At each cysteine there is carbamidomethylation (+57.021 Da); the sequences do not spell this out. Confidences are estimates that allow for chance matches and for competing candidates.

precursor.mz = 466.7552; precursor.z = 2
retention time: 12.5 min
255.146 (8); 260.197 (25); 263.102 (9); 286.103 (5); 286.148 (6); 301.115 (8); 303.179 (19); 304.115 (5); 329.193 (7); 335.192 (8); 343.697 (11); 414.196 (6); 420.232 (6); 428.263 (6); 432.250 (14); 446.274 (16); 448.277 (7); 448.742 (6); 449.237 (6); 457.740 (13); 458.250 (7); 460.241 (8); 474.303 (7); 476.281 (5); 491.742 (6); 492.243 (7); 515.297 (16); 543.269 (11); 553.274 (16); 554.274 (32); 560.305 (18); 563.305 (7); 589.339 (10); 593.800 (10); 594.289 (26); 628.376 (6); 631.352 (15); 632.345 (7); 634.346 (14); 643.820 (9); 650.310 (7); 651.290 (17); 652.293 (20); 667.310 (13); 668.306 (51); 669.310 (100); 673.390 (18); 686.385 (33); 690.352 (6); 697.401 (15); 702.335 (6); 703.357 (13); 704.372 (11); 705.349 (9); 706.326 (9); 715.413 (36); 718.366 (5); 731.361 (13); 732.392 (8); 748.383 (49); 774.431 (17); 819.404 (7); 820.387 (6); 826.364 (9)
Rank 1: ALNADLSTK (prob. 90%)
PTMs: none
Formula: C39H69N11O15
Calculated monoisotopic mass: 931.4975 Da
Precursor error: -1.7 ppm
Share of listed intensity explained: 11%
Bond coverage: 5 of 8
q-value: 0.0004
Species: Myxococcus xanthus
Observed mass: 931.496 Da
Residues the ladder does not order: A1-L2, S7-K9
Ions assigned:
- 748.383: y7
- 634.346: y6
- 731.361: y7-NH3
- 335.192: y3
- 563.305: y5
- 448.277: y4

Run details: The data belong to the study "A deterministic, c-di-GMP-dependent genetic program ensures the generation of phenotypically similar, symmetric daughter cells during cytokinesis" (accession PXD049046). Sample source (organism): Myxococcus xanthus. Sample conditions: material: cells; treatment: biotin 100 µM and cephalexin 35 µg/ml; time: 4 h; medium: 1% CTT liquid medium; extract: streptavidin enrichment of biotinylated proteins, on-bead tryptic digest. Protease for the digest: trypsin. Instrument: Orbitrap Exploris 480; fragmentation: HCD.